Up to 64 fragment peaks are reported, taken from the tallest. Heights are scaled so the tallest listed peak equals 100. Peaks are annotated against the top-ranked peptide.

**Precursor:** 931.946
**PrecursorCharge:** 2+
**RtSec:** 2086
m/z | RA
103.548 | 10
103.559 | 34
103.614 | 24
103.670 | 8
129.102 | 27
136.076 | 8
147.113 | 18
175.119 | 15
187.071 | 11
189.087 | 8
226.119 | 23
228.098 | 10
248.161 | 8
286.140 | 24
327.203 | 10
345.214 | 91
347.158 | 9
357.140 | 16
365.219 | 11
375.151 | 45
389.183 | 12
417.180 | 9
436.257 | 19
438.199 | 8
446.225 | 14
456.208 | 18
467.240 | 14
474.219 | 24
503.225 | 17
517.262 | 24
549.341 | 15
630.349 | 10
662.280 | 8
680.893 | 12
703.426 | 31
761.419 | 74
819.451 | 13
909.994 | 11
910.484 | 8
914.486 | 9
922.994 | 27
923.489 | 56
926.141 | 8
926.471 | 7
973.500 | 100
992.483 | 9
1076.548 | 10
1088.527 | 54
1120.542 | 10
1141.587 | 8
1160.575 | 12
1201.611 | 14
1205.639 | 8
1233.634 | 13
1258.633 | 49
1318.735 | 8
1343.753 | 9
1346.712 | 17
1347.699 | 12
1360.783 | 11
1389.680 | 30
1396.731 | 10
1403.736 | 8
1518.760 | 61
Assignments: 129.102: y1-H2O, 147.113: y1, 189.087: b2, 228.098: b3-H2O, 286.140: int(GEV), 347.158: a4, 357.140: b4-H2O, 365.219: y3, 375.151: b4, 417.180: int(GEVM), 436.257: y4, 446.225: a5, 456.208: b5-H2O, 474.219: b5, 549.341: y5, 662.280: b7, 761.419: y7, 973.500: y9, 1088.527: y10, 1201.611: y11, 1258.633: y12, 1389.680: y13
Likeliest peptide: STGEVMGIDPDPDIAFAK - very high, 99%
Formula: C81H127N19O29S; Monoisotopic mass: 1861.8768 Da; Intensity explained: 46%; Backbone bonds with an ion: 12 of 17; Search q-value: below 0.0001; Source protein: Carbamoyl phosphate synthase large chain (carB, B2URJ1); Taxon: Akkermansia muciniphila
Another precursor seems to contribute: YFRPAEVEQLLGDPTK/2 at m/z 931.99, with 248.161: y2, 345.214: y3, 467.240: b3, 517.262: y5, 630.349: y6, 992.483: b8, 1120.542: b9, 1233.634: b10, 1346.712: b11, 1396.731: y13, 1403.736: b12, 1518.760: b13

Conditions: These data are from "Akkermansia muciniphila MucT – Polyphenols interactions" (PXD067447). The sample analysed here came from Akkermansia muciniphila ATCC BAA-835. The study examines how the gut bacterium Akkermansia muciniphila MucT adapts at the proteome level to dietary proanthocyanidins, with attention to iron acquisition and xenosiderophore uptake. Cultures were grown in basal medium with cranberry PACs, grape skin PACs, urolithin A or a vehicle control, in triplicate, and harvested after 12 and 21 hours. The sample: strain: MucT (ATCC BAA-835); material: cells; medium: basal medium; treatment: vehicle control; time: 12 h. Digestion enzyme: trypsin. Instrument: Orbitrap Exploris 480; fragmentation: HCD.